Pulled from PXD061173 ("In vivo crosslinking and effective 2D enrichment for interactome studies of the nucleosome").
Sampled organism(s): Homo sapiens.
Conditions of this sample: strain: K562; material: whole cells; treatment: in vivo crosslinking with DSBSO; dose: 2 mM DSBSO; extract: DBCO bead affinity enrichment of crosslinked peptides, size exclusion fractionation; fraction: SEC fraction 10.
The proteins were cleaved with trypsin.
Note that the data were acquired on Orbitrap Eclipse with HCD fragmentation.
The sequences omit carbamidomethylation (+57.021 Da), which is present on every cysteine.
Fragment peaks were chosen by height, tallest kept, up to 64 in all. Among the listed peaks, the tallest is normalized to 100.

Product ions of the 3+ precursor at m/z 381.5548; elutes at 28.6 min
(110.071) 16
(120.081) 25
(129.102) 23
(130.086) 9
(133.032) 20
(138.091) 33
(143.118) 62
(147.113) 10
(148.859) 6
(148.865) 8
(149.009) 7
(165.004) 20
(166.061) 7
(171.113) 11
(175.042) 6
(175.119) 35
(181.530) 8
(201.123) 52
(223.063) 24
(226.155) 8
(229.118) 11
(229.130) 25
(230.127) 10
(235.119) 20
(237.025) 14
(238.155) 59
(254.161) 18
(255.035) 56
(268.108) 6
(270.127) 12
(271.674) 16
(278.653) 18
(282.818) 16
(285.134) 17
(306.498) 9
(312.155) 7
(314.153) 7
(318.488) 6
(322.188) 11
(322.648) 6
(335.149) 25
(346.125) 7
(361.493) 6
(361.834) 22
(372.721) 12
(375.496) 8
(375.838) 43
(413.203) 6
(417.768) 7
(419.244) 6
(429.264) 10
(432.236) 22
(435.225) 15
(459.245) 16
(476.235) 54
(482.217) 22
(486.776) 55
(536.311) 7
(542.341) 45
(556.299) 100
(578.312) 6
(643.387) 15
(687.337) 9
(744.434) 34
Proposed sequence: AVDITTPKAAR (confident)
Modified residues: none
Calculated monoisotopic mass: 1141.6455 Da
Precursor mass error: -2.6 ppm
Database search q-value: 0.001
Interpreted peaks:
a2 143.118
b2 171.113
y1 175.119
y2-NH3 229.130
y5 2+ 271.674
y7 2+ 372.721
y8 2+ 429.264
y9 2+ 486.776
y10 2+ 536.311
y5 542.341
y6 643.387
y7 744.434